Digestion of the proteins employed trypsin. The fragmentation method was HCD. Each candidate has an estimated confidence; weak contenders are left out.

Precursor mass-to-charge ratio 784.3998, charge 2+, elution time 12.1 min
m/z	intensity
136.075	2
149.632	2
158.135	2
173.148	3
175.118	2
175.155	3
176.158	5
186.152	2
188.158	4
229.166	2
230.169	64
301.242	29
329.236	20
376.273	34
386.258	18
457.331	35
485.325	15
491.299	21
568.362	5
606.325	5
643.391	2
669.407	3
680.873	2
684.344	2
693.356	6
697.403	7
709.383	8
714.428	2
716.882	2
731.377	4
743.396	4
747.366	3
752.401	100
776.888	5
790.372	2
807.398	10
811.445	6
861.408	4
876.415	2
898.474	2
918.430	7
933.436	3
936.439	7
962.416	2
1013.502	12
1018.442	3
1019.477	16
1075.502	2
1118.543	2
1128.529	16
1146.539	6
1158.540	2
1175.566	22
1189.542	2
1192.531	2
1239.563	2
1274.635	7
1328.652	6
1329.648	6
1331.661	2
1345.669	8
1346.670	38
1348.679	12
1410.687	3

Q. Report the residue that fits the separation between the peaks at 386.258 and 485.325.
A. The residue matching the gap of 99.067 is valine (V), residue mass 99.068.

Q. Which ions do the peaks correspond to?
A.
752.401 → p-CH4SO++
230.169 → intact tag
457.331 → a(3)+
376.273 → y(1)+
301.242 → a(1)+
1175.566 → y(9)-CH4SO+
491.299 → y(2)+
329.236 → b(1)+
386.258 → b(2)+
1019.477 → y(7)-CH4SO+
1128.529 → b(9)-CH4SO+
485.325 → b(3)+
1013.502 → b(8)-CH4SO+
807.398 → y(5)+
697.403 → b(5)-CH4SO+
918.430 → y(6)-H2O+
936.439 → y(6)+
693.356 → y(4)+
811.445 → b(6)-CH4SO+
606.325 → y(3)+
568.362 → b(4)-CH4SO+
743.396 → b(5)-H2O+
1118.543 → y(8)-CH4SO+
790.372 → y(5)-NH3+
898.474 → b(7)-CH4SO+
1192.531 → b(9)+
1239.563 → y(9)+

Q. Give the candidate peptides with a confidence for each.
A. (tmt)-VGVM(ox)ENSDDK(tmt)
Estimated probability: 0.99

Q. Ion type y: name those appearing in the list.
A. y1, y2, y3, y4, y5, y6 and y9.

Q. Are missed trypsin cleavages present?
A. None present.

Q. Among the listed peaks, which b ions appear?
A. b1, b2, b3 and b9.